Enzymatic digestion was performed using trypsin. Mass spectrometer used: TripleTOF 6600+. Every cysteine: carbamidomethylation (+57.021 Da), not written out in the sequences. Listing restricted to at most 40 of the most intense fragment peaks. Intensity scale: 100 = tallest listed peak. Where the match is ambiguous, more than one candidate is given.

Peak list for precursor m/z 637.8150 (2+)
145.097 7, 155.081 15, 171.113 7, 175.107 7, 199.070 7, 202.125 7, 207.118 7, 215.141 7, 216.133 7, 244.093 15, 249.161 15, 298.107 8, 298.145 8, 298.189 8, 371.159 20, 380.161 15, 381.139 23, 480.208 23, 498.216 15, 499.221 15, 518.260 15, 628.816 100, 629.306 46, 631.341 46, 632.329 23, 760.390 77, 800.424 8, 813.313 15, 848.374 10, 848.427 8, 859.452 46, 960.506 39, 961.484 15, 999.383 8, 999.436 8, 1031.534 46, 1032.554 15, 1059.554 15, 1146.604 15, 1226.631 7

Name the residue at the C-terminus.
It is arginine (R).

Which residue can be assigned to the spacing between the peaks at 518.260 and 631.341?
It works out to 113.081, which fits leucine or isoleucine (L/I) (residue mass 113.084).

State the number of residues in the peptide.
11 amino acid residues.

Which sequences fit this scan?
QDATVELDLDR [almost certain]

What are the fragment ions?
244.09,b2
298.11,b3-NH3
498.22,b5-NH3
518.26,y4
628.82,precursor-H2O++
629.31,precursor-NH3++
631.34,y5
760.39,y6
859.45,y7
960.51,y8
1031.53,y9

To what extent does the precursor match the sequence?
Theoretical m/z = 637.8148, thus error = +0.3 ppm.

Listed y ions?
y4, y5, y6, y7, y8 and y9.

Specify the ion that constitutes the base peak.
For m/z 628.816, the assignment is precursor-H2O++: the whole peptide after loss of water.